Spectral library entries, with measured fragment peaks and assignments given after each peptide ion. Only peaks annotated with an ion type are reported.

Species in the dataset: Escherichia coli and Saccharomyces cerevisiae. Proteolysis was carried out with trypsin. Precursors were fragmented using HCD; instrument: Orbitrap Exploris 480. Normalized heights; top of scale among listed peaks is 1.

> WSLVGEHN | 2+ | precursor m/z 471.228
	133.061(0.045) y1
	159.092(1.000) W immonium
	201.124(0.044) SL internal
	246.126(0.079) a2
	256.108(0.128) b2-H2O
	270.119(0.468) y2
	274.118(0.103) b2
	324.130(0.115) GEH internal
	369.192(0.080) b3-H2O
	423.196(0.083) VGEH internal
	438.174(0.048) y4-H2O
	439.157(0.049) y4-NH3
	456.183(0.361) y4
	555.251(0.314) y5
	668.334(0.239) y6
	755.366(0.359) y7
Match confidence: secure, 99%

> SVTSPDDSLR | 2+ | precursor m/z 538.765
	159.113(1.000) a2
	161.092(0.105) TS-CO internal
	171.077(0.066) TS-H2O internal
	175.120(0.059) y1
	187.108(0.335) b2
	189.088(0.116) TS internal
	270.146(0.083) b3-H2O
	351.674(0.373) y6^2
	357.180(0.042) b4-H2O
	375.235(0.094) y3
	386.187(0.055) y7-H2O^2
	490.259(0.122) y4
	605.296(0.047) y5
	702.342(0.525) y6
	789.374(0.240) y7
	890.418(0.499) y8
Match confidence: secure, 99%